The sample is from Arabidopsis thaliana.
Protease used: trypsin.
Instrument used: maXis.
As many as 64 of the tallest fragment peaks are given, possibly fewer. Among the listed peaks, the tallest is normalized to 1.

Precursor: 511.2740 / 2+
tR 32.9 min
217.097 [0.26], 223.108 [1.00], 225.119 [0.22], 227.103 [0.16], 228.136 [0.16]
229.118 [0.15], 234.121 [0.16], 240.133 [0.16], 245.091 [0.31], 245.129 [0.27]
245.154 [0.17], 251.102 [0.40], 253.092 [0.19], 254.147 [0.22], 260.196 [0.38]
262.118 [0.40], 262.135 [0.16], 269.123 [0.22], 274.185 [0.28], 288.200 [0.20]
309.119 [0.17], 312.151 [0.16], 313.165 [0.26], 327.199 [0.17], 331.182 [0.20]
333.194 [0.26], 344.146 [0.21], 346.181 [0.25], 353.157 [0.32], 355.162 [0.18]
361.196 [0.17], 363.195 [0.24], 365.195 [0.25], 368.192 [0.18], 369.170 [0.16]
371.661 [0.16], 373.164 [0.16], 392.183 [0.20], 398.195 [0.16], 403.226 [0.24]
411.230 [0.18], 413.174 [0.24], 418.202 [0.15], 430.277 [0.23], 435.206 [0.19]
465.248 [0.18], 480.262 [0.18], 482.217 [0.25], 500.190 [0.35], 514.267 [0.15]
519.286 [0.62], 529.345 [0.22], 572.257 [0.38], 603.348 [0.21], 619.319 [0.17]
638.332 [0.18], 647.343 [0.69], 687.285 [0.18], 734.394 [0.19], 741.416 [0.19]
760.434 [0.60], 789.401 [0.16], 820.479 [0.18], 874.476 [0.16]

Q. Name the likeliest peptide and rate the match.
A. FNLQSGISR
Confidence in the match: 99%

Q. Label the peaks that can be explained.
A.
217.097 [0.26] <none>, 223.108 [1.00] <none>, 225.119 [0.22] <none>, 227.103 [0.16] <none>, 228.136 [0.16] <none>
229.118 [0.15] <none>, 234.121 [0.16] <a2>, 240.133 [0.16] <none>, 245.091 [0.31] <b2-NH3>, 245.129 [0.27] <none>
245.154 [0.17] <none>, 251.102 [0.40] <none>, 253.092 [0.19] <none>, 254.147 [0.22] <none>, 260.196 [0.38] <none>
262.118 [0.40] <b2>, 262.135 [0.16] <none>, 269.123 [0.22] <none>, 274.185 [0.28] <none>, 288.200 [0.20] <none>
309.119 [0.17] <none>, 312.151 [0.16] <none>, 313.165 [0.26] <none>, 327.199 [0.17] <none>, 331.182 [0.20] <none>
333.194 [0.26] <none>, 344.146 [0.21] <none>, 346.181 [0.25] <none>, 353.157 [0.32] <none>, 355.162 [0.18] <none>
361.196 [0.17] <none>, 363.195 [0.24] <none>, 365.195 [0.25] <none>, 368.192 [0.18] <none>, 369.170 [0.16] <none>
371.661 [0.16] <none>, 373.164 [0.16] <none>, 392.183 [0.20] <none>, 398.195 [0.16] <none>, 403.226 [0.24] <none>
411.230 [0.18] <none>, 413.174 [0.24] <none>, 418.202 [0.15] <none>, 430.277 [0.23] <none>, 435.206 [0.19] <none>
465.248 [0.18] <none>, 480.262 [0.18] <none>, 482.217 [0.25] <none>, 500.190 [0.35] <none>, 514.267 [0.15] <none>
519.286 [0.62] <y5>, 529.345 [0.22] <none>, 572.257 [0.38] <none>, 603.348 [0.21] <none>, 619.319 [0.17] <none>
638.332 [0.18] <none>, 647.343 [0.69] <y6>, 687.285 [0.18] <none>, 734.394 [0.19] <none>, 741.416 [0.19] <none>
760.434 [0.60] <y7>, 789.401 [0.16] <none>, 820.479 [0.18] <none>, 874.476 [0.16] <y8>